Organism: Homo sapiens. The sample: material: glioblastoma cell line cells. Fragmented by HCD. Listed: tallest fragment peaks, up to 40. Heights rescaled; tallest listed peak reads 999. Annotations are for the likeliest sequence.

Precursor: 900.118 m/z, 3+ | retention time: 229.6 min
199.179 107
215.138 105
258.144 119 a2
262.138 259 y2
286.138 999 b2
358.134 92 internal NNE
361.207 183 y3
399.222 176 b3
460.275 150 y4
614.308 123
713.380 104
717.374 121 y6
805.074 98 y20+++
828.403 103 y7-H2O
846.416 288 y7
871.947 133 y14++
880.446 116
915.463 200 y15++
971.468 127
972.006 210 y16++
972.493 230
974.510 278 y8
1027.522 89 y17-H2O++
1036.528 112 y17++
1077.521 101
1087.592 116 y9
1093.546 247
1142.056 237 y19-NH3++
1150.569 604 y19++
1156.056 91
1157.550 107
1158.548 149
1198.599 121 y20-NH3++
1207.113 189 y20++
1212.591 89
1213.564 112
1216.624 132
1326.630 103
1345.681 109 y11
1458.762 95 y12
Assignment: [Carbamyl]-ELINNELSHFLEEIKEQEVVDK (99%)
Mods: carbamylation on the N-terminus | Backbone bonds with an ion: 15 of 21 | From protein: Protein S100-B (S100B, P04271) | Residues: 35-56 | Observed mass: 2697.332 Da | Residues whose order the peaks leave open: E1-L2, H9-F10, Q17-E18, D21-K22